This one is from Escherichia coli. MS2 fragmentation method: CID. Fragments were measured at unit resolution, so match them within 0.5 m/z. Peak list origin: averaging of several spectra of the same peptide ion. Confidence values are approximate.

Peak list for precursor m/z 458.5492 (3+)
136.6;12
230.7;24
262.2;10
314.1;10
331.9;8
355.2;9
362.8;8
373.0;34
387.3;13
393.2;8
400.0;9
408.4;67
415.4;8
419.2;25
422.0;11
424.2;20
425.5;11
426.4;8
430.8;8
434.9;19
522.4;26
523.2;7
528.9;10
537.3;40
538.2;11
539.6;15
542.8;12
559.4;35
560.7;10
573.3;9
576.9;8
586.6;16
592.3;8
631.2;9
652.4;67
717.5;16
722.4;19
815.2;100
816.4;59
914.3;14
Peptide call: HNDGLDYVPTDK - 99%
Mods: none
Calculated monoisotopic mass: 1372.6259 Da
Matched intensity: 41%
Source protein: Peptide transporter CstA (cstA, P15078)
Location: 74-85
Protein's organism: Escherichia coli
Interpreted peaks: 230.7 y4²⁺; 262.2 y2; 408.4 b7²⁺; 419.2 y7²⁺; 424.2 b4; 537.3 b5; 538.2 b5 iso1; 559.4 y5; 652.4 b6; 722.4 y6; 914.3 b8